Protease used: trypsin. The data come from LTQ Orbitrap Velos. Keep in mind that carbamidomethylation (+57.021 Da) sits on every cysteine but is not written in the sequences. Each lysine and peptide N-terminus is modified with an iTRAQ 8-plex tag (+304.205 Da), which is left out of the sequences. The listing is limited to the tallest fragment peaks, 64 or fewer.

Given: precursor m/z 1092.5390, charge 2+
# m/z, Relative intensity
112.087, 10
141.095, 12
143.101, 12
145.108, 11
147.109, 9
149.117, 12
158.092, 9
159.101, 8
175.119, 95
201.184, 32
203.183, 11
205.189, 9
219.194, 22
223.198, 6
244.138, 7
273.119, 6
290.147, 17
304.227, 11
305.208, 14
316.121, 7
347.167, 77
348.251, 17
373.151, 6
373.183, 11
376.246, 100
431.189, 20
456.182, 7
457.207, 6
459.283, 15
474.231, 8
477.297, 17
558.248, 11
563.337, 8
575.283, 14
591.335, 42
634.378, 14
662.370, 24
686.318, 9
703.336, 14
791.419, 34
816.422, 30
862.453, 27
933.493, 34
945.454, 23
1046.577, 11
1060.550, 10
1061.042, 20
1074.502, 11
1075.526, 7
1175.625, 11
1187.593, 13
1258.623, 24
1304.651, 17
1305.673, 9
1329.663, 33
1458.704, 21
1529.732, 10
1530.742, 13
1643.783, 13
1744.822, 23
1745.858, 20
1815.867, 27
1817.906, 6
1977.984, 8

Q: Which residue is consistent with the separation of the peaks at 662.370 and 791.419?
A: That is a gap of 129.049, so it matches glutamate (E) (residue mass 129.043).

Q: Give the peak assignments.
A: 175.119 y1 +R; 290.147 y2 +D; 376.246 b1 +A; 477.297 b2 +T; 591.335 b3 +N; 662.370 b4 +A; 791.419 b5 +E; 862.453 b6 +A; 933.493 b7 +A; 1046.577 b8 +L; 1175.625 b9 +E; 1304.651 b10 +E; 158.092 y1-NH3; 273.119 y2-NH3; 373.183 y3-CH4SO; 474.231 y4-CH4SO; 703.336 y6-CH4SO; 816.422 y7-CH4SO; 1074.502 y9-CH4SO; 1187.593 y10-CH4SO; 1258.623 y11-CH4SO; 1329.663 y12-CH4SO; 1458.704 y13-CH4SO; 1529.732 y14-CH4SO; 1643.783 y15-CH4SO; 1744.822 y16-CH4SO; 459.283 b2-H2O; 348.251 a1; 563.337 a3; 634.378 a4; 112.087 immonium R-NH3; 1530.742 y14-CH4SO M+1

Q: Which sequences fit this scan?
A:
1) ATNAEAALEEIQTTM(ox)DR, 99%

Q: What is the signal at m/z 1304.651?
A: It is b10 at m/z 1304.651: the first 10 residues (ATNAEAALEE), charge 1+.

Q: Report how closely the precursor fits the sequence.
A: Expected m/z 1092.5414; deviation -2.2 ppm.